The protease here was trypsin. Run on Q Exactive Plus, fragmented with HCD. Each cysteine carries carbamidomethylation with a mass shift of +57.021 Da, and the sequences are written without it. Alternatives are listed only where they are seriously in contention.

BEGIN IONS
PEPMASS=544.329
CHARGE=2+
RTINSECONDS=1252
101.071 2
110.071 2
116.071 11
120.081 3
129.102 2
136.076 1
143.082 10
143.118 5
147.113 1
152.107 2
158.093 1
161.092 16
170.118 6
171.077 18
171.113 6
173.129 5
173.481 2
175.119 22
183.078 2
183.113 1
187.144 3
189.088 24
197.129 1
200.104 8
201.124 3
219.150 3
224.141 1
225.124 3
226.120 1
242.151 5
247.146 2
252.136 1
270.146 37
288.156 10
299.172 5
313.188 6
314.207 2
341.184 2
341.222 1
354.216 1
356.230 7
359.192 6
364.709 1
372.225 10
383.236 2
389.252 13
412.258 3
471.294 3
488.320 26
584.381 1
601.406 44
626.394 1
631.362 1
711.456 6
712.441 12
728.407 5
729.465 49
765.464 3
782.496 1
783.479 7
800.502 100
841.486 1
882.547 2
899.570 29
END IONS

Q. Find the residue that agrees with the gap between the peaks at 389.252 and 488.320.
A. For a gap of 99.068, the match is valine (V), with residue mass 99.068.

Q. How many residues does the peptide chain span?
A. 9 amino acid residues.

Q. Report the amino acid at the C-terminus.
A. R, that is, arginine.

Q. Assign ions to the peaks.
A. 175.119 y1 +R, 389.252 y2 +K(hib), 488.320 y3 +V, 601.406 y4 +L, 729.465 y5 +Q, 800.502 y6 +A, 899.570 y7 +V, 189.088 b2 +ST, 288.156 b3 +V, 359.192 b4 +A, 158.093 y1-NH3, 372.225 y2-NH3, 471.294 y3-NH3, 584.381 y4-NH3, 712.441 y5-NH3, 783.479 y6-NH3, 882.547 y7-NH3, 171.077 b2-H2O, 270.146 b3-H2O, 341.184 b4-H2O, 161.092 a2, 143.118 internal VA-CO, 171.113 internal VA, 173.129 internal TV-CO, 183.113 internal TV-H2O, 200.104 internal AQ, 201.124 internal TV, 242.151 internal QL, 299.172 internal VAQ, 313.188 internal AQL, 314.207 internal VK(hib), 341.222 internal QLV, 412.258 internal VAQL, 101.071 Q immonium

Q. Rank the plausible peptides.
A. STVAQLVK(hib)R
How sure: 0.90
Close rivals: nothing close

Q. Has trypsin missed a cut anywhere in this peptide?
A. It has none.

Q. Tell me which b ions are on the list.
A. b2, b3 and b4.

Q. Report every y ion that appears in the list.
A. y1, y2, y3, y4, y5, y6 and y7.

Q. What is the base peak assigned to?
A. Ion: y6. m/z: 800.502. Corresponds to the last 6 residues (AQLVKR), charge 1+.